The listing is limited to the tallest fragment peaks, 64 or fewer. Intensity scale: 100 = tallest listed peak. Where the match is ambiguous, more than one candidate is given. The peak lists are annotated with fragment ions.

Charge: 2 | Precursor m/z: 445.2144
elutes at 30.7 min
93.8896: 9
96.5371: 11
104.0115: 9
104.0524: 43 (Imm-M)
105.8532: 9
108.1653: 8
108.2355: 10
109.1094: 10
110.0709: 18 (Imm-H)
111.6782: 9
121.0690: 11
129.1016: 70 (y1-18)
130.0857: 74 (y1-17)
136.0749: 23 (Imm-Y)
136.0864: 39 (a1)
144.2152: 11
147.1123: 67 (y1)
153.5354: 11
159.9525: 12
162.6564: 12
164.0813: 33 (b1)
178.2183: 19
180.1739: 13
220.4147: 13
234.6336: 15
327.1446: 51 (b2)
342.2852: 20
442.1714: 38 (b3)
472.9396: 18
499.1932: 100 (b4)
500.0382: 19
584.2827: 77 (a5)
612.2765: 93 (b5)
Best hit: [+26.0157]-HYDGLMK
Confidence in the match: very likely, 90%
Modified residues: an acetaldehyde adduct on the N-terminus
Calculated monoisotopic mass: 888.4164 Da
Error: -2.4 ppm
Bond coverage: 6 of 6
Taxon: Flavobacterium johnsoniae
Neutral mass: 888.414 Da
Order not shown by the fragments: none

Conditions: Sample origin: Flavobacterium johnsoniae UW101. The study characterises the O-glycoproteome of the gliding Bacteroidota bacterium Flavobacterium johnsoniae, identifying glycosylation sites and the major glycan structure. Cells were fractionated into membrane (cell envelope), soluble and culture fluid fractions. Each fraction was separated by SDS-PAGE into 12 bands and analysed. Recorded for this sample: strain: UW101; extract: SDS-PAGE gel bands, trypsin digest. Enzyme: trypsin. Data acquired on Orbitrap Fusion Lumos.